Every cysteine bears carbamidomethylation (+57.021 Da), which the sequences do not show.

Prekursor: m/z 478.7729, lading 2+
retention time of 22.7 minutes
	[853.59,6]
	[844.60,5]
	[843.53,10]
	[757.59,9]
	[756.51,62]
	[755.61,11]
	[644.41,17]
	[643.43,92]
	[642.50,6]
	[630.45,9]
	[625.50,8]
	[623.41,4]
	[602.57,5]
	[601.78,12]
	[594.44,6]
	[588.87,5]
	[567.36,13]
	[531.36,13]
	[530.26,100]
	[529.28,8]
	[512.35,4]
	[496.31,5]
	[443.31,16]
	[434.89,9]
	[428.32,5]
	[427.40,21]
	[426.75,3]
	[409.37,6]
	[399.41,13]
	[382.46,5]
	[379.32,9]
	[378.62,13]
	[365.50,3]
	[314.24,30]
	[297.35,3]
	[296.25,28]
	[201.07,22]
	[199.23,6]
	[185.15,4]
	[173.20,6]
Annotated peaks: 185.15 is y1+ +R[+10.0083]; 443.31 is y3+ +EE; 530.26 is y4+ +S; 643.43 is y5+ +L; 756.51 is y6+ +I; 843.53 is y7+ +S; 201.07 is b2+ +LS; 427.40 is b4+ +IL; 512.35 is y4-H2O+; 409.37 is b4-H2O+; 496.31 is b5-H2O+; 173.20 is a2+; 399.41 is a4+; 296.25 is b3-H2O+ or y2-H2O+; 314.24 is y2+ or b3+; 428.32 is b4+ isotope; 531.36 is y4+ isotope; 644.41 is y5+ isotope; 757.59 is y6+ isotope; 844.60 is y7+ isotope
Call: LSILSEER[+10.0083]
Posterior probability: 99%
Precursor mass error: +10.3 ppm
Backbone bonds with an ion: 6 of 7
Protein match: Spectrin alpha chain, non-erythrocytic 1 (Sptan1, P16546)
Position in protein: 442-449
Protein's organism: Mus musculus
Neutral mass: 955.531 Da
Order taken from the database: none

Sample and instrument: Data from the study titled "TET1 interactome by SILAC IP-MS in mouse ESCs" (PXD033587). The sample under study is from Mus musculus. The study asks whether TET1 has catalytic activity-independent functions at bivalent genes in mouse embryonic stem cells by mapping its protein interactome. FLAG-tagged TET1 immunoprecipitates were compared with empty-vector immunoprecipitates by SILAC, in two label-swapped biological replicates. Experimental condition: material: embryonic stem cells; silac mix: empty vector IP (light) vs Tet1 FLAG IP (heavy). Proteolytic enzyme: trypsin. Spectra from LTQ Orbitrap Velos, fragmentation method CID. The fragment scans are low resolution (about ±0.5 m/z).